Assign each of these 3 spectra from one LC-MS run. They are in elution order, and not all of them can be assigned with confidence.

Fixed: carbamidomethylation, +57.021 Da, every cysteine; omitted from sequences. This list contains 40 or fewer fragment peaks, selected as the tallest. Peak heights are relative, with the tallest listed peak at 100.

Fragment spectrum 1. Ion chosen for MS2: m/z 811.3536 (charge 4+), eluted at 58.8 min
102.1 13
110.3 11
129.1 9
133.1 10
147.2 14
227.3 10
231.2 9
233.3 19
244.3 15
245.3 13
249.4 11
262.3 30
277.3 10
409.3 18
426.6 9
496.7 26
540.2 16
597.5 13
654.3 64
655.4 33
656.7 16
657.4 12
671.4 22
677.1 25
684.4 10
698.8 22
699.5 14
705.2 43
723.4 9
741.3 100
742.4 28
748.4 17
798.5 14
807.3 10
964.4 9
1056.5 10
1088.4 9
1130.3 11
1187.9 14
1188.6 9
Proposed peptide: MTVAHMWFDNQIHEADTTEDQSGTSFDK with an M+1 precursor (medium)
Fragment annotation:
741.3 y7
654.3 y6
655.4 y6 isotope
262.3 y2
742.4 y7 isotope
671.4 b6
233.3 b2
409.3 y3
540.2 b5
147.2 y1
597.5 y5
110.3 imm. H
723.4 y7-H2O
129.1 y1-H2O
964.4 b16++

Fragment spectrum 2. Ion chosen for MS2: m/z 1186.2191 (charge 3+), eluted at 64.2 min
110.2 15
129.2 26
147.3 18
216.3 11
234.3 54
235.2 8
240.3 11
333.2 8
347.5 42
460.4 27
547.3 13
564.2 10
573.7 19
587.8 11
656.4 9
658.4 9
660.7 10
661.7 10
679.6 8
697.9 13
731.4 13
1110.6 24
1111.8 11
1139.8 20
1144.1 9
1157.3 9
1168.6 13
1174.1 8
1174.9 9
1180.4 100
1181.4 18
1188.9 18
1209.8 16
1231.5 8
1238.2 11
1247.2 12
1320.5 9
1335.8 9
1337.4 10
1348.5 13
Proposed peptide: KECENCDCLQGFQLTHSLGGGTGSGMGTLLISK with an M+1 precursor (fairly high)
PTMs: only the fixed ones
Chemical formula: C146H239N43O52S4
Fragment annotation:
234.3 y2
347.5 y3
460.4 y4
129.2 y1-H2O
1139.8 b19++
573.7 y5
147.3 y1
1209.8 b9
110.2 imm. H
731.4 y7
697.9 b11++
547.3 b4
1247.2 b22++
216.3 y2-H2O
240.3 b2-H2O
1238.2 b22-H2O++
1335.8 y15
1174.1 y24++

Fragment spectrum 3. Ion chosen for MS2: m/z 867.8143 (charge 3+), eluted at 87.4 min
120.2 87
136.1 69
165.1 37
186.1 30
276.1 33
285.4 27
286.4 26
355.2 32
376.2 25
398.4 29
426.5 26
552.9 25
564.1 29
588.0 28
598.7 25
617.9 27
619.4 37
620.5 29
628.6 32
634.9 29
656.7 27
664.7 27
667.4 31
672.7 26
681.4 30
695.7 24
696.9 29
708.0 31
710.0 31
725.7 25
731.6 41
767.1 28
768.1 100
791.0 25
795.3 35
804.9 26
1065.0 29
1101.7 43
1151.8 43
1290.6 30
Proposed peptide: none found

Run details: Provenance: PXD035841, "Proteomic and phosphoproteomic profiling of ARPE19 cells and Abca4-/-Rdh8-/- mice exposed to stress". Species listed for the study: Homo sapiens and Mus musculus. The sample: genotype: Abca4-/-Rdh8-/- double knockout; material: retina. The peptides come from proteins digested with trypsin. How were the spectra acquired? On Orbitrap Fusion Lumos, using HCD. Fragment tolerance: 0.5 m/z.